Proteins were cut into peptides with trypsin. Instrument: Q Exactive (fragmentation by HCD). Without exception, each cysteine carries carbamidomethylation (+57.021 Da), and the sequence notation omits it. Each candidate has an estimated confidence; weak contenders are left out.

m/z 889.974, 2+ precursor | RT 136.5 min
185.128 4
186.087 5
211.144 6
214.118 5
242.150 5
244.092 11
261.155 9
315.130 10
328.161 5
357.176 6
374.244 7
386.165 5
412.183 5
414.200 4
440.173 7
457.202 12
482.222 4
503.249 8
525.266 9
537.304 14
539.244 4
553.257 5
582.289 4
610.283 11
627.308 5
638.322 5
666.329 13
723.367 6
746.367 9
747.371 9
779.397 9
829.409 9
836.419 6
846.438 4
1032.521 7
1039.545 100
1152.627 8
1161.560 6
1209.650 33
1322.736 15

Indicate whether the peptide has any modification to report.
No modification to report.

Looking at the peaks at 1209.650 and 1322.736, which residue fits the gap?
Delta = 113.086; match: leucine or isoleucine (L/I) (residue mass 113.084).

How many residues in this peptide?
17 residues.

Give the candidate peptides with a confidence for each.
AAANELGIPLYEYLGGK (0.99)

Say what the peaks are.
internal-AN	186.09
internal-IP	211.14
b3	214.12
internal-NE	244.09
y3	261.16
internal-ANE	315.13
b4	328.16
internal-NEL	357.18
internal-AANE	386.17
internal-NELG	414.20
b5-NH3	440.17
b5	457.20
internal-PLYE	503.25
y5	537.30
b6-NH3	553.26
b7-NH3	610.28
b7	627.31
b8-NH3	723.37
internal-PLYEYL	779.40
y7	829.41
y9	1039.55
y10	1152.63
y11	1209.65
y12	1322.74

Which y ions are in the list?
y3, y5, y7, y9, y10, y11 and y12.

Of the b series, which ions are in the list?
b3, b4, b5 and b7.

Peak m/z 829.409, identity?
That peak, m/z 829.409, is y7: the last 7 residues (YEYLGGK), charge 1+.

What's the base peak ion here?
That peak, m/z 1039.545, is y9: the last 9 residues (PLYEYLGGK), charge 1+.